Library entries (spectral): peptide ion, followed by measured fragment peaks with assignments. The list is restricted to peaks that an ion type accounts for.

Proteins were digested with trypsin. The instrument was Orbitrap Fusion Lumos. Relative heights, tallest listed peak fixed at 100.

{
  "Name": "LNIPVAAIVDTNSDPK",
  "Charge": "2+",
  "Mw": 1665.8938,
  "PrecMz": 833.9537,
  "ms2": [[129.102,6,"y1-18"],[147.112,3,"y1"],[169.133,21,"PV-28 internal"],[197.128,14,"PV internal"],[200.139,9,"a2"],[211.108,12,"b2-17"],[226.155,3,"y2-18"],[228.134,100,"b2"],[244.166,26,"y2"],[256.167,3,"AAI internal"],[268.166,15,"PVA internal"],[325.190,2,"NIP internal"],[339.203,16,"PVAA internal"],[341.219,7,"b3"],[452.289,8,"PVAAI internal"],[661.312,5,"y6"],[663.843,3,"y13^2"],[776.345,6,"y7"],[875.405,6,"y8"],[988.498,5,"y9"],[1059.535,5,"y10"],[1130.572,10,"y11"],[1326.698,12,"y13"]]
}
Reliability: 0.99